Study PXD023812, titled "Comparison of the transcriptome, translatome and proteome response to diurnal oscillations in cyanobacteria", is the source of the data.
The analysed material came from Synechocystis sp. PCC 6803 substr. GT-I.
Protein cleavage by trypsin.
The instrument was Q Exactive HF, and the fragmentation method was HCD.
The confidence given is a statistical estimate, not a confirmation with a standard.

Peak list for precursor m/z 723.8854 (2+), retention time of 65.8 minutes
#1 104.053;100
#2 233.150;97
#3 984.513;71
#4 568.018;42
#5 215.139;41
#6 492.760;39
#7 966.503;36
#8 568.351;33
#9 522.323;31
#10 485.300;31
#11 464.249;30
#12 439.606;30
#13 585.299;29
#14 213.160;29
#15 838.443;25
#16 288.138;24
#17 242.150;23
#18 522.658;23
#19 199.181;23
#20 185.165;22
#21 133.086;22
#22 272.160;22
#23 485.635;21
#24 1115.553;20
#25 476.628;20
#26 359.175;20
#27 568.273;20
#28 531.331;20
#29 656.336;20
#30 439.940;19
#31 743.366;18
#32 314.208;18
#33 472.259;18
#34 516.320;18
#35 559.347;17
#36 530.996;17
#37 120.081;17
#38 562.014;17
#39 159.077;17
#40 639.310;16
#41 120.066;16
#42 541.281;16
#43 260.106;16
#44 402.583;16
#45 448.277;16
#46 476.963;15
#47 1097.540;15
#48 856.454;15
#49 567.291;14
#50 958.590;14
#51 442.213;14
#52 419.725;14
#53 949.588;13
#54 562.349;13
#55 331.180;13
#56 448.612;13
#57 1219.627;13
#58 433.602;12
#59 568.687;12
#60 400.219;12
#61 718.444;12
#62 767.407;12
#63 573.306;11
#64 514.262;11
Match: SALQNAASIAGMVLT
Certainty: high, 99%
Not ruled out: none found
Precursor mass error: +1.0 ppm
Share of listed intensity explained: 53%
Backbone bonds with an ion: 12 of 14
Precursor neutral mass: 1445.756 Da
Peptide ends: one end was not made by the enzyme
Order not fixed by the main ion series: S1-A2, A10-G11
Fragment assignments:
- 104.053: M immonium
- 120.066: y1
- 159.077: b2
- 185.165: internal VL-CO
- 213.160: internal VL
- 215.139: y2-H2O
- 233.150: y2
- 242.150: internal LQ
- 260.106: internal AGM
- 272.160: b3
- 288.138: internal GMV
- 314.208: y3-H2O
- 359.175: internal AGMV
- 400.219: b4
- 514.262: b5
- 567.291: b6-H2O
- 568.273: b6-NH3
- 573.306: y6-H2O
- 585.299: b6
- 639.310: b7-NH3
- 656.336: b7
- 743.366: b8
- 838.443: b9-H2O
- 856.454: b9
- 966.503: b11-H2O
- 984.513: b11
- 1097.540: b12-H2O
- 1115.553: b12